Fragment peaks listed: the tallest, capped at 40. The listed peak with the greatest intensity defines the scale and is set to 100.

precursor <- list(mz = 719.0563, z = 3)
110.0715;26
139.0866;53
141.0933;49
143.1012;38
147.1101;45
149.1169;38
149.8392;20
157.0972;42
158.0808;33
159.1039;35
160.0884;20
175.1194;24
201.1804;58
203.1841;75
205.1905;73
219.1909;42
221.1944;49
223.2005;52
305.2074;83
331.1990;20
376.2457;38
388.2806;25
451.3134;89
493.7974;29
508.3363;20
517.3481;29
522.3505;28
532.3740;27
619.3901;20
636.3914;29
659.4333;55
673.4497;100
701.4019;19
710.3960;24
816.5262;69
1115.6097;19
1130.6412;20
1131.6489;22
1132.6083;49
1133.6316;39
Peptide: K(itraq8)VLGNPSNEEM(ox)NAK(itraq8)
How sure: low
Alternatives: K(itraq8)VLGNP(ox)SNEEMNAK(itraq8) - very low
Peak identities under the best match: 305.21 is whole tag, 451.31 is y1, 522.35 is y2, 532.37 is b2, 636.39 is y3

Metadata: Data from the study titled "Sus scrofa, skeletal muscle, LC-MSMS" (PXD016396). The sample analysed here came from Sus scrofa domesticus. Sample details: run type: fraction series; strain: Duroc x Landrace x Large White crossbred; material: longissimus dorsi skeletal muscle; multiplexed diets: control (1.31% lysine), lysine deficiency (0.83% lysine), lysine rescue, pooled reference; fraction: 10. Protease for the digest: trypsin. The instrument in this experiment was Orbitrap Fusion; ions were fragmented by HCD.